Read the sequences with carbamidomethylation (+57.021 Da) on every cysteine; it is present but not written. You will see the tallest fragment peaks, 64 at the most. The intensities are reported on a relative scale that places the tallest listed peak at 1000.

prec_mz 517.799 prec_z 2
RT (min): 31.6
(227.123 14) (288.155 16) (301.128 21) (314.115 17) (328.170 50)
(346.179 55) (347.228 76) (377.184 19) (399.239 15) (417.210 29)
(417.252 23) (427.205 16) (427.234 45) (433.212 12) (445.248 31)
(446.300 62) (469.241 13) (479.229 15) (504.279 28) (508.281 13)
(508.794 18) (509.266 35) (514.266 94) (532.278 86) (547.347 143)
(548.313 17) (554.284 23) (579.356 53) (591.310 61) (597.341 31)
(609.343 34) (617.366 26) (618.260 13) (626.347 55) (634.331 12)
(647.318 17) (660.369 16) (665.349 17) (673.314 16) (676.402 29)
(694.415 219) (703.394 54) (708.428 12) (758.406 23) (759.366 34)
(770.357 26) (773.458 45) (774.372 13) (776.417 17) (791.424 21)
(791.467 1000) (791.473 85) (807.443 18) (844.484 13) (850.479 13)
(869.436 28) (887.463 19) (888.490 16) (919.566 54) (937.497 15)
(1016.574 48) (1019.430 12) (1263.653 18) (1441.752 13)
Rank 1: DKPFTVSIK
Match probability: 0.99
Mods: none; Intensity explained: 60%; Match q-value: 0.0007; Order taken from the database: S7-I8
Matched peaks:
288.155 → internal TVS
328.170 → internal PFT-18
346.179 → internal PFT
347.228 → y3
445.248 → internal PFTV
446.300 → y4
508.794 → p-18^2
532.278 → internal PFTVS
547.347 → y5
676.402 → y6-18
694.415 → y6
773.458 → y7-18
791.467 → y7
888.490 → b8
919.566 → y8

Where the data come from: organism=Adineta vaga. Experimental condition: material: whole animal soluble protein extract. Digested with trypsin. The instrument used was timsTOF Pro.